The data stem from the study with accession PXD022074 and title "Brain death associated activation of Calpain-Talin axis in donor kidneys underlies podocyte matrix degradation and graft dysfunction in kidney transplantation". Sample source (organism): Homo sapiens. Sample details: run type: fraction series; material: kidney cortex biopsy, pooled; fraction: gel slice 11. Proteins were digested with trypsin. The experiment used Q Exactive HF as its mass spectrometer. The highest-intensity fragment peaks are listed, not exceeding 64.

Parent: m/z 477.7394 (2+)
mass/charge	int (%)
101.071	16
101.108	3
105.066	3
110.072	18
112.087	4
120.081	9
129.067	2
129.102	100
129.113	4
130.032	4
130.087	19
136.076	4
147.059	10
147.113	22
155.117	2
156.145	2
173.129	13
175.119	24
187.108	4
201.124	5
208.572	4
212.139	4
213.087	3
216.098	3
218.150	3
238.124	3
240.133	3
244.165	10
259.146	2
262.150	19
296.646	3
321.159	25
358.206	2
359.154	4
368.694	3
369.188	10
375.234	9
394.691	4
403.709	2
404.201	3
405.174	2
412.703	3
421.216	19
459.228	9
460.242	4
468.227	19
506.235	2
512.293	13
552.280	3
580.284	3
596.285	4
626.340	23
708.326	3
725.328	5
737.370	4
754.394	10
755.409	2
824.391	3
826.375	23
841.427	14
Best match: KTEQFC(+71.04)K
Est. probability: 75%
Observed mass: 953.464 Da
Labelled peaks: 147.113 [y1+], 321.159 [y2+], 468.227 [y3+], 596.285 [y4+], 725.328 [y5+], 826.375 [y6+], 129.102 [y1-H2O+], 130.087 [y1-NH3+], 405.174 [y6-NH3++], 212.139 [b2-H2O+], 101.108 [a1+], 359.154 [int TEQ], 101.071 [imm(Q)], 120.081 [imm(F)]